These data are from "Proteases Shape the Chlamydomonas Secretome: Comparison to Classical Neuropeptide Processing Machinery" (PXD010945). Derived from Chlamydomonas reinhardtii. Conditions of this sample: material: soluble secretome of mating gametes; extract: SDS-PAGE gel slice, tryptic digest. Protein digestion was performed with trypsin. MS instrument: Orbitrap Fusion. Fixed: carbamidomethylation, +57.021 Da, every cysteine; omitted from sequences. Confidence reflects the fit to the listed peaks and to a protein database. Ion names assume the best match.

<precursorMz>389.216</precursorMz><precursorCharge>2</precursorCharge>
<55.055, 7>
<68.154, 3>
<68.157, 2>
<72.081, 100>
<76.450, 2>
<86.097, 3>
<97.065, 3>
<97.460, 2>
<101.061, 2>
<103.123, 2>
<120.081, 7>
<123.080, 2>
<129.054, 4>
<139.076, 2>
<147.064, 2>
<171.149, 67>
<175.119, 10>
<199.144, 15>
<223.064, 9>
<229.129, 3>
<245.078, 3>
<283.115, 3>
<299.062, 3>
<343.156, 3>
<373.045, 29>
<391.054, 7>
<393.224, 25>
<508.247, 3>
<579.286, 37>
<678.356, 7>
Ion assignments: 72.081 (immonium V), 120.081 (immonium F), 171.149 (a2), 175.119 (y1), 199.144 (b2), 229.129 (y2-NH3), 393.224 (y3), 508.247 (y4), 579.286 (y5), 678.356 (y6)
Best candidate: VVADFAR [secure, 99%]
Modified residues: none; Chemical formula: C35H56N10O10; Theoretical neutral mass: 776.4181 Da; Intensity explained: 74%; Bond coverage: 5 of 6; Order taken from the database: F5-A6